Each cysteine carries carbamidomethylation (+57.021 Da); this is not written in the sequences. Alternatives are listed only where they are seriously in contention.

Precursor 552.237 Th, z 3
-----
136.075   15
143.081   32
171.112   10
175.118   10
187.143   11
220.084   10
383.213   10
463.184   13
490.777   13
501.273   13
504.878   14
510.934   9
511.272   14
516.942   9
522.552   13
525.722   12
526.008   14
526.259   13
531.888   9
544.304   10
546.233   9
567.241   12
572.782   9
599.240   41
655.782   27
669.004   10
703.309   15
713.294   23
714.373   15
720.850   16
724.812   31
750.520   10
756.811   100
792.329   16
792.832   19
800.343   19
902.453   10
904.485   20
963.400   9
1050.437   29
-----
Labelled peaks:
ion	m/z
y12++	756.811
y9++	599.240
b2	143.081
y12-CH4SO++	724.812
y8	1050.437
y10++	655.782
y11++	713.294
y6	800.343
y13++ isotope	792.832
y13++	792.329
imm. Y	136.075
y12+++	504.878
y4	511.272
int SDLM[Oxidation]	463.184
y9-CH4SO++	567.241
y8++	525.722
y1	175.118
y3	383.213
y7	963.400
precursor-H2O+++	546.233
Potential peptides:
- AASDLM[Oxidation]SYCEQHAR: 99%
Chemical formula: C66H103N21O25S2
Calculated monoisotopic mass: 1653.6875 Da
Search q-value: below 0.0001
From protein: Guanine nucleotide-binding protein G(I)/G(S)/G(O) subunit gamma-7 (GNG7, O60262)
Protein's organism: Homo sapiens
Observed mass: 1653.689 Da

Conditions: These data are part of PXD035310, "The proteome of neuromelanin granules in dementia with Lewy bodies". The sample was prepared from Homo sapiens. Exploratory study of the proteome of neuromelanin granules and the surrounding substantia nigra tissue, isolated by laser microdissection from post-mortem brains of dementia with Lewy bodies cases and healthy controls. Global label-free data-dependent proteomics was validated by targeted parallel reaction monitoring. Digested with trypsin. Acquisition details: instrument Orbitrap Fusion Lumos, fragmentation HCD.